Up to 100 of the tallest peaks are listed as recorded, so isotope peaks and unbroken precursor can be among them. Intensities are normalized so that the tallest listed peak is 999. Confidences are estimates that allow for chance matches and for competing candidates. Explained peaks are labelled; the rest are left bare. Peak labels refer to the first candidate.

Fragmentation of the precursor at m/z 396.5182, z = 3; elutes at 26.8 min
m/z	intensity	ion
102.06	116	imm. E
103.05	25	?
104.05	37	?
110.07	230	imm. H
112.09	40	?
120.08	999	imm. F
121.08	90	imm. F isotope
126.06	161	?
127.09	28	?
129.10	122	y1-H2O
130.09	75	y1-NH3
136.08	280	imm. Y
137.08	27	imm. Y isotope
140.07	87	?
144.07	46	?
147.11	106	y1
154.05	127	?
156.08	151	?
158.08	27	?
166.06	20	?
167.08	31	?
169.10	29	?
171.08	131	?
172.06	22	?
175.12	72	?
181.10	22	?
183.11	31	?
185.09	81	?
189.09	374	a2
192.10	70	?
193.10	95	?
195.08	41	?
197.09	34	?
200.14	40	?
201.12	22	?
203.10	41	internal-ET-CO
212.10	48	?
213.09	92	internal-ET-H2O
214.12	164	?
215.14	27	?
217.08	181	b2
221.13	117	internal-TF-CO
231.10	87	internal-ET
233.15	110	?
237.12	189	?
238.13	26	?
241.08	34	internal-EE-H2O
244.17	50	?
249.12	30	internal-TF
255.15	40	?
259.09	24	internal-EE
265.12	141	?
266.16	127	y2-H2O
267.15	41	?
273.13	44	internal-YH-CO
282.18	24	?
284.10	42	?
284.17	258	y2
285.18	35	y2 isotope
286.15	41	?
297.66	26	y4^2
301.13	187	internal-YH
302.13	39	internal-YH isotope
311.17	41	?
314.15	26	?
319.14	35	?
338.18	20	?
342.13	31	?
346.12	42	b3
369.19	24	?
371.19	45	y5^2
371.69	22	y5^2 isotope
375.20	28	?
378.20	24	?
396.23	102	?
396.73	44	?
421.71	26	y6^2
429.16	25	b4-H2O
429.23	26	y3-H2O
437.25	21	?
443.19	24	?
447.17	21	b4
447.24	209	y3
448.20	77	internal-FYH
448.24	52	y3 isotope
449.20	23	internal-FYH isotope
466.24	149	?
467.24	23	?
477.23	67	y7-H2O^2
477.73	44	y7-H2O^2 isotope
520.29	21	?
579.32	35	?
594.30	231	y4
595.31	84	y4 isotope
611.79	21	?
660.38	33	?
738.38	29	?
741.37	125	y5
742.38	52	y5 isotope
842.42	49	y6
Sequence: SEETFFYHK
How sure: 0.99
Could also be: none in contention
Molecular formula: C56H74N12O17
Calculated mass: 1186.5295 Da
Precursor mass error: +2.8 ppm
Explained intensity: 61%
Bond coverage: 7 of 8
From protein: Uncharacterized protein LOC116298724 (LOC116298724, A0A6P8IBY6)
Order taken from the database: S1-E2

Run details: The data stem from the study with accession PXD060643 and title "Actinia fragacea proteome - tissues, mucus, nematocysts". Sample source (organism): Actinia fragacea. Recorded for this sample: extract: SDT buffer protein extract, trypsin digest. The enzyme used for digestion was trypsin. MS/MS on Q Exactive HF, fragmentation by HCD.